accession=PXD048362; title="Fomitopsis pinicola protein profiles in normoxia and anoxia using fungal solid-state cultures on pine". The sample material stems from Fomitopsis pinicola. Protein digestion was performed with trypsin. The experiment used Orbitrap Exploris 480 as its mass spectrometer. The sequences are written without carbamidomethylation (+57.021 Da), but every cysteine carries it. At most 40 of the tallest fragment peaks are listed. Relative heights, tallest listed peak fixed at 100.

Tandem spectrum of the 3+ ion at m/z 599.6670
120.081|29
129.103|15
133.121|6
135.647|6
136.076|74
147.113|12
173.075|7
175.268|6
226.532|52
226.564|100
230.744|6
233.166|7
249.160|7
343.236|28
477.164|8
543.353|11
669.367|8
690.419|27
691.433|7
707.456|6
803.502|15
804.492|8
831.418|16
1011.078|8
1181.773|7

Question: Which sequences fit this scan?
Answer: IKSMEEIYLFSLPVK
Confidence in the match: 0.99

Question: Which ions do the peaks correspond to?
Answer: imm F = 120.081, y1-H2O = 129.103, imm Y = 136.076, y1 = 147.113, y3 = 343.236, int. SMEE = 477.164, y5 = 543.353, y11++ = 669.367, y6 = 690.419, y7 = 803.502, b7 = 831.418